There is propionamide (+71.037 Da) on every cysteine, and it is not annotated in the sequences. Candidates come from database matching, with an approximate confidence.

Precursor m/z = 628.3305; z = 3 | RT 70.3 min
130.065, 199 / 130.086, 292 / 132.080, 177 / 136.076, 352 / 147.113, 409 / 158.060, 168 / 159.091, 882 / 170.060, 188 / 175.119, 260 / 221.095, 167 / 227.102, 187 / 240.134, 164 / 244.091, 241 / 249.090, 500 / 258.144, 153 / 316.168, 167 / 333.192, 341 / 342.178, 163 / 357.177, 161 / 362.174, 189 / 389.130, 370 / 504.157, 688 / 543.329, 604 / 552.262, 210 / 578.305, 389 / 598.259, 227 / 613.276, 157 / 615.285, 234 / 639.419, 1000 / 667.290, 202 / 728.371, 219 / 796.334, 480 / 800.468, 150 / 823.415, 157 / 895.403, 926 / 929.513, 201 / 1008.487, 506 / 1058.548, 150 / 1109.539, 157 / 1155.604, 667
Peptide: WGKNEIPEEKEPLWK
P(correct): 99%
Alternatives: none close
Modifications: none
Calculated monoisotopic mass: 1881.9625 Da
Error: +3.8 ppm
Bond coverage: 8 of 14
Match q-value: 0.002
From protein: Plasma membrane ATPase (PANT1444_LOCUS19068, A0A7S0I0Q1)
Residues: 39-53
Residues whose order the peaks leave open: W1-E5, K10-E11, P12-L13
Fragment matches:
130.086 y1-NH3
147.113 y1
159.091 imm(W)
316.168 y2-NH3
333.192 y2
357.177 internal NEI
543.329 y4
578.305 y9^2
598.259 b5-NH3
615.285 b5
728.371 b6
800.468 y6
929.513 y7
1058.548 y8
1155.604 y9

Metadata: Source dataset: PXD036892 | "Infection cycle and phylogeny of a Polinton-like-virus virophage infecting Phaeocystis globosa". Viral lysates: SDS lysis, SDS-PAGE and in-gel trypsin digestion, 60 min gradient. Cells: SDS lysis, bead beating and sonication, S-Trap in-solution trypsin digestion, 120 min gradient. Nano-LC-MS/MS on Q Exactive Plus or HF, positive mode, data-dependent HCD. Sample details: method: Q Exactive HF. Proteins were proteolysed with trypsin. How were the ions fragmented? By HCD.